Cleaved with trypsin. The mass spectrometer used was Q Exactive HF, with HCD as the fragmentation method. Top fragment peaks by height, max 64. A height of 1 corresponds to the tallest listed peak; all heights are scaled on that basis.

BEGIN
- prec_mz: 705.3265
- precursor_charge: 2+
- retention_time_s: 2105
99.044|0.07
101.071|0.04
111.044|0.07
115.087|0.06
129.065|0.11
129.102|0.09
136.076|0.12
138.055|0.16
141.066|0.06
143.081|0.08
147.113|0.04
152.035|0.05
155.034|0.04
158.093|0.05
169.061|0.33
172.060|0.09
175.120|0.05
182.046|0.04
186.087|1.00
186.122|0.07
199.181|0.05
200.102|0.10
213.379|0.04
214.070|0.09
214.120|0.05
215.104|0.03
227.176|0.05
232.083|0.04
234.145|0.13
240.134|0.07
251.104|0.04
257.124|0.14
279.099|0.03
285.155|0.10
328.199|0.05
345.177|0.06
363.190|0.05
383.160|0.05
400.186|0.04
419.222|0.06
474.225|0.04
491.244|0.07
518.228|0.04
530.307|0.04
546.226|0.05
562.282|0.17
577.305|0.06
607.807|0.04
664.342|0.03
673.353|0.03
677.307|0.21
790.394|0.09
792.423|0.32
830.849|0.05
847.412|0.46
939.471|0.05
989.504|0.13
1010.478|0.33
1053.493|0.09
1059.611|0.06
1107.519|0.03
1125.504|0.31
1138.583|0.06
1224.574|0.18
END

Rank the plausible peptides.
GQVDYGLDAQESK, very likely, 90%

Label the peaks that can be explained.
{"186.09": "b2", "847.41": "y8", "169.06": "b2-NH3", "1010.48": "y9", "1125.50": "y10", "677.31": "y6", "1224.57": "y11", "562.28": "y5", "234.15": "y2", "136.08": "Imm-Y", "285.16": "b3", "200.10": "internal AQ", "790.39": "y7", "129.10": "y1-H2O", "491.24": "y4", "345.18": "y3-H2O", "383.16": "b4-NH3", "158.09": "a2", "546.23": "b5-NH3", "363.19": "y3", "400.19": "b4", "101.07": "Imm-Q", "474.23": "y4-NH3", "251.10": "internal DY-CO", "147.11": "y1", "215.10": "internal VD", "279.10": "internal DY"}

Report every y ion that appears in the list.
y1, y2, y3, y4, y5, y6, y7, y8, y9, y10 and y11.

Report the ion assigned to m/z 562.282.
Peak m/z 562.282 -> y5: the last 5 residues (AQESK), charge 1+.

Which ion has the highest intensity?
m/z 186.087 is due to b2, that is, the first 2 residues (GQ), charge 1+.

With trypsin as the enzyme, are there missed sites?
Missed sites: 0.